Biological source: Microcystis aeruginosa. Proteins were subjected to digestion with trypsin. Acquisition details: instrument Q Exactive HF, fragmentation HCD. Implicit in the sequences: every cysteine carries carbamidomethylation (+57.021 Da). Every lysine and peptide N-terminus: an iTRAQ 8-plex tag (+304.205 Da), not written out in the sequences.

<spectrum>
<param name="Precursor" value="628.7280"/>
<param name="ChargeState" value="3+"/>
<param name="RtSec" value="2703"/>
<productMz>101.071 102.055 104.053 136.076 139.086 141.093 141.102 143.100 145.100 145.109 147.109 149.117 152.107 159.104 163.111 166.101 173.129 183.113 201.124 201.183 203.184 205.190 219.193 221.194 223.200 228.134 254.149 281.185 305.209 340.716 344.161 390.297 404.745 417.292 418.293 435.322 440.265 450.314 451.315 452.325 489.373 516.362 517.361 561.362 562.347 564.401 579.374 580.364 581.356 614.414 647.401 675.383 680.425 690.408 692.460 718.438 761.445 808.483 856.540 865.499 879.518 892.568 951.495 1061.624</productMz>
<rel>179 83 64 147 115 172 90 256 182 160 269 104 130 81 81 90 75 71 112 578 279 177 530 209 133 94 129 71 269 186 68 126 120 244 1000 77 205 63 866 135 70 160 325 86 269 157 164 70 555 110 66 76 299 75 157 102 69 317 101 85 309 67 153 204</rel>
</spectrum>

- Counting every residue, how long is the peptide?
  11 residues long.

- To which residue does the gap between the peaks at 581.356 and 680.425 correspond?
  That is a gap of 99.069, so it matches valine (V) (residue mass 99.068).

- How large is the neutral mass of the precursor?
  M = (m/z − 1.00728) × 3 = 1883.162 Da.

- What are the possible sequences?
  LYVQALSLLQK, 99%

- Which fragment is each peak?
  418.293 = b1, 451.315 = y1, 581.356 = b2, 808.483 = b4, 879.518 = b5, 680.425 = b3, 305.209 = tag ion, 562.347 = y2-NH3, 1061.624 = b7-H2O, 101.071 = imm(Q), 579.374 = y2, 692.460 = y3, 136.076 = imm(Y), 390.297 = a1, 561.362 = y2-H2O, 892.568 = y5

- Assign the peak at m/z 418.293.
  The annotation at m/z 418.293 is b1, which stands for the first residue (L), charge 1+.

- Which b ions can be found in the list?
  b1, b2, b3, b4 and b5.

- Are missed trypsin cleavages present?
  No site was missed.

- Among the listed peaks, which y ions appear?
  y1, y2, y3 and y5.